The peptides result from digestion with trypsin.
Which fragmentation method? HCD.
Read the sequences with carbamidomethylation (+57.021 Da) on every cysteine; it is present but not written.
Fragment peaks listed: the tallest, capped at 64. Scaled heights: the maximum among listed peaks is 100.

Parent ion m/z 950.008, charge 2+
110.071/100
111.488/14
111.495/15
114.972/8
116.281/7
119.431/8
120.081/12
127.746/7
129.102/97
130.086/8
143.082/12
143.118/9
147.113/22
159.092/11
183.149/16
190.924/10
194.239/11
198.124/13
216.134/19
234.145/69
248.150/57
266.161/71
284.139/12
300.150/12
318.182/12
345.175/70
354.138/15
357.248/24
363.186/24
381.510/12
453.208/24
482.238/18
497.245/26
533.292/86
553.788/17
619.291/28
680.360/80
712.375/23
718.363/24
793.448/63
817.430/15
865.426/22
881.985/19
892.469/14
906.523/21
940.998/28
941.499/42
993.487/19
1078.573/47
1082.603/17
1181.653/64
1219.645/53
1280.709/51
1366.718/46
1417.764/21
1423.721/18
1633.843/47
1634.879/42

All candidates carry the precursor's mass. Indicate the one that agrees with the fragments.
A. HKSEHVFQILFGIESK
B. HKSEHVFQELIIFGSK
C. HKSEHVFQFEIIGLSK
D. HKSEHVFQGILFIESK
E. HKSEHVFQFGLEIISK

A
Tally of matched b and y ions: 24 for A, 15 for B, 15 for C, 18 for D and 15 for E.

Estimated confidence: firm
Assigned peaks:
147.113,y1 +K
234.145,y2 +S
363.186,y3 +E
533.292,y5 +GI
680.360,y6 +F
793.448,y7 +L
906.523,y8 +I
1181.653,y10 +FQ
1280.709,y11 +V
1417.764,y12 +H
1633.843,y14 +SE
817.430,y14++
266.161,b2 +HK
482.238,b4 +SE
619.291,b5 +H
718.363,b6 +V
865.426,b7 +F
993.487,b8 +Q
497.245,b8++
553.788,b9++ +I
1219.645,b10 +L
1366.718,b11 +F
1423.721,b12 +G
712.375,b12++
129.102,y1-H2O
130.086,y1-NH3
216.134,y2-H2O
345.175,y3-H2O
248.150,b2-H2O
940.998,prec-H2O++
941.499,prec-NH3++
318.182,int. LFG
354.138,int. SEH
453.208,int. SEHV
110.071,Imm-H
120.081,Imm-F